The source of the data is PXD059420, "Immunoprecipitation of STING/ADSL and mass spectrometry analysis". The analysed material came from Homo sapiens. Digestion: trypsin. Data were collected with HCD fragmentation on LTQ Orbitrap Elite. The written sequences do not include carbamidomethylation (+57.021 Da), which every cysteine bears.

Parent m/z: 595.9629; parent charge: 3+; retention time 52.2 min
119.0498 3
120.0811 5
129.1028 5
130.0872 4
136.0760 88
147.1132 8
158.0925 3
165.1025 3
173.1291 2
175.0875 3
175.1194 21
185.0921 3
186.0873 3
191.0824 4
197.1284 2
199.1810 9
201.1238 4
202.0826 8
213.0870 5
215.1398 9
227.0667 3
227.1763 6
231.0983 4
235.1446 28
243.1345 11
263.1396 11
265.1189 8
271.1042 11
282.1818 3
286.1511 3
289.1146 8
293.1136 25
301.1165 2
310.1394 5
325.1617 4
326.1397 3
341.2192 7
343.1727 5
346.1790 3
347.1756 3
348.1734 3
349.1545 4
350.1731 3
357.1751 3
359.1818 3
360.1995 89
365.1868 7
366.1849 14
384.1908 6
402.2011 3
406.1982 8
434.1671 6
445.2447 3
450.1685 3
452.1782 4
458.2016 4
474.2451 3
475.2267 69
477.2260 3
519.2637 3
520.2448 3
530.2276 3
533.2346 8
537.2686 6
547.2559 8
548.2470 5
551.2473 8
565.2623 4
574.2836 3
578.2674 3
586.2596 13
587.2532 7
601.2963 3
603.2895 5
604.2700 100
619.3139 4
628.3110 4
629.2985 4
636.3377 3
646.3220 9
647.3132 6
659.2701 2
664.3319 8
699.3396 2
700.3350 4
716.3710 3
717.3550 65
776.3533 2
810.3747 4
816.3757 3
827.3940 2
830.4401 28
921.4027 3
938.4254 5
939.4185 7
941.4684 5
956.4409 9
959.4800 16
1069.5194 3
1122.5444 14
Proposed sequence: VYSNSIYELLEN(deam)GQR 99%
Mods: deamidation on N12 | Precursor error: +4.9 ppm | Matched intensity: 77% | Cleavages seen: 11 of 14
What each peak is:
  604.2700 y5
  360.1995 y3
  136.0760 immonium Y
  475.2267 y4
  717.3550 y6
  235.1446 a2
  830.4401 y7
  293.1136 int(YE)
  175.1194 y1
  959.4800 y8
  1122.5444 y9
  586.2596 y5-H2O
  263.1396 b2
  271.1042 int(SNS-H2O)
  243.1345 int(EL)
  199.1810 int(LL-CO)
  215.1398 int(EL-CO)
  956.4409 b8
  646.3220 b6-H2O
  664.3319 b6
  265.1189 int(YE-CO)
  202.0826 int(SN)
  551.2473 b5
  289.1146 int(SNS)
  533.2346 b5-H2O
  406.1982 int(IYE)
  939.4185 b8-NH3
  227.1763 int(LL)
  343.1727 y3-NH3
  938.4254 b8-H2O
  941.4684 y8-H2O
  458.2016 y4-NH3
  452.1782 int(YSNS)
  810.3747 b7-NH3
  201.1238 int(SI)
  158.0925 y1-NH3
  286.1511 y2-NH3
  186.0873 int(GQ)
  350.1731 b3
  636.3377 a6
  359.1818 y6++
  402.2011 int(SNSI)
  1069.5194 b9
  173.1291 int(SI-CO)
  699.3396 y6-H2O
  827.3940 b7
  301.1165 int(N(deam)GQ)